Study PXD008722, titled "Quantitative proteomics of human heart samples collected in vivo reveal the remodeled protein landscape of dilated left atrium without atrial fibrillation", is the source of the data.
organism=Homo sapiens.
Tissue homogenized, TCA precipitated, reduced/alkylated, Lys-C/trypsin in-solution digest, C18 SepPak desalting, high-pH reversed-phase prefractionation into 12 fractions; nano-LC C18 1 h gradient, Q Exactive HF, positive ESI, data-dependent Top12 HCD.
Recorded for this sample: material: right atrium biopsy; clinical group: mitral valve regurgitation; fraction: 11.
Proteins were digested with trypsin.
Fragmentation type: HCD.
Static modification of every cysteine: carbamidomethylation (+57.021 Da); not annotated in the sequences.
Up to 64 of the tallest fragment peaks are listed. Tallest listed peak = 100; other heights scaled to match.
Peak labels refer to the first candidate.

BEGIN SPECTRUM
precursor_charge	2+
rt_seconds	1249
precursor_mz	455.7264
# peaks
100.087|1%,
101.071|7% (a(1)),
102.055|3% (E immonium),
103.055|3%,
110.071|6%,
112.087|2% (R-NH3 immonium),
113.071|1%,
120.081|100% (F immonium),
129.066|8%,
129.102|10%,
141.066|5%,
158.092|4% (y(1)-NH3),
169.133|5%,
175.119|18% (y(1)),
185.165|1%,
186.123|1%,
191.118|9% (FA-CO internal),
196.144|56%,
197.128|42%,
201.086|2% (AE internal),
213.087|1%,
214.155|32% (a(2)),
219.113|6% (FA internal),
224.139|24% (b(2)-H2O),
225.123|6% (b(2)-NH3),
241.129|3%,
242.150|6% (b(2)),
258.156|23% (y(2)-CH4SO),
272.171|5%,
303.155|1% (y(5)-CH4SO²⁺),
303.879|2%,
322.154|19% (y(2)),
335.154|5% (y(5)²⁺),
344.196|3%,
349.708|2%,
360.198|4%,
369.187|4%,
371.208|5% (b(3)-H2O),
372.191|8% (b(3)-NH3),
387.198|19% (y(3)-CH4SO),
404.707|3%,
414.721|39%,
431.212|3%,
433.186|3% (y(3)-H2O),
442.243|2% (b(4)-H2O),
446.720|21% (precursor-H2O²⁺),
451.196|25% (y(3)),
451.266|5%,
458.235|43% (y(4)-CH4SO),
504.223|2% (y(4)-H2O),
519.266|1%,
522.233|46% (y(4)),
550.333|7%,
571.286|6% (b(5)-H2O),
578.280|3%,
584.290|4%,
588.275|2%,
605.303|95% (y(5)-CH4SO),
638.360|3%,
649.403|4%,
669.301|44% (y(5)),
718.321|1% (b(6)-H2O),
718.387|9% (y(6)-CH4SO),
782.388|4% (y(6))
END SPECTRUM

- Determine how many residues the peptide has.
  Residues: 7.

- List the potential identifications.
  QLFAEM[+15.9949]R
Estimated confidence: 99%